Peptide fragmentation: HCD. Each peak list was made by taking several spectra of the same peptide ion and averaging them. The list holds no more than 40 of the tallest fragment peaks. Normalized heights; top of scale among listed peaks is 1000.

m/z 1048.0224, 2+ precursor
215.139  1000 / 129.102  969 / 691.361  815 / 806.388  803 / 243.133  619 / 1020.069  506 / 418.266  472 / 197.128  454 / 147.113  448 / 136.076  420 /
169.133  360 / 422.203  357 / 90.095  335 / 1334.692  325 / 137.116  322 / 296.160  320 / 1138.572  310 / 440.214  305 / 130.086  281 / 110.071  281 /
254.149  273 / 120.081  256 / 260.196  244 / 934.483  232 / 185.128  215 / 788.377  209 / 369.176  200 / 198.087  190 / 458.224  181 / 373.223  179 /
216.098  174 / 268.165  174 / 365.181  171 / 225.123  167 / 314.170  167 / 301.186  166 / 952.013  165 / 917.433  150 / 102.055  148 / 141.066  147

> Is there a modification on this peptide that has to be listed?
Yes, this peptide has deamidation on N14.

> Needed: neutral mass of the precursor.
With 1.00728 as the proton mass, (m/z − 1.00728) × 2 = 2094.030 Da.

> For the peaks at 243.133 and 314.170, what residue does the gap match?
That is a gap of 71.037, so it matches alanine (A) (residue mass 71.037).

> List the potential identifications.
{"ELASGLSCPVGFKN(deam)GTDGTIK": "near certain, 99%"}

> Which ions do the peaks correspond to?
147.113 = y1; 260.196 = y2; 418.266 = y4; 691.361 = y7; 806.388 = y8; 934.483 = y9; 1138.572 = y11; 1334.692 = y13; 243.133 = b2; 314.170 = b3; 458.224 = b5; 129.102 = y1-H2O; 130.086 = y1-NH3; 788.377 = y8-H2O; 225.123 = b2-H2O; 296.160 = b3-H2O; 440.214 = b5-H2O; 102.055 = a1; 215.139 = a2; 169.133 = int PV-CO; 185.128 = int LA; 197.128 = int PV; 198.087 = int ASG-H2O; 216.098 = int ASG; 254.149 = int PVG; 120.081 = imm(F)

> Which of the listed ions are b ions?
b2, b3 and b5.

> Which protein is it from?
Phospho-2-dehydro-3-deoxyheptonate aldolase, Phe-sensitive (aroG, P0AB91), residues 174 to 194.

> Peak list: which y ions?
y1, y2, y4, y7, y8, y9, y11 and y13.